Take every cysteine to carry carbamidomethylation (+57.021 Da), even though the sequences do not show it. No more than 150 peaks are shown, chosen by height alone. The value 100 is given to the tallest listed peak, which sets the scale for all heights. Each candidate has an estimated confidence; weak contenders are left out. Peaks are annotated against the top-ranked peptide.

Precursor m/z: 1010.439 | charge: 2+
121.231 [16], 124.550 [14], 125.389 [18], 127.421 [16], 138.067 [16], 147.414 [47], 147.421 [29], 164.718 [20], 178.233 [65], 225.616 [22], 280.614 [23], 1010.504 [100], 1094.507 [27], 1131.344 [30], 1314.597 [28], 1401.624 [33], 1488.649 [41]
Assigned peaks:
1094.507	y11
1314.597	y13 +GY
1401.624	y14 +S
1488.649	y15 +S
Rank 1: SSEDISSGYSSADNSASLSR
Match confidence: tentative

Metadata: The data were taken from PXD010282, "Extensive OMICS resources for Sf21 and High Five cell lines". The study covers Spodoptera frugiperda and Trichoplusia ni. Conditions of this sample: strain: High Five; material: cells; extract: tryptic peptides, high pH reversed-phase prefractionated; method: MaxQuant Andromeda peak list, HCD FTMS. Digest: trypsin. Charge deconvolution was applied to those fragments whose charge was readable.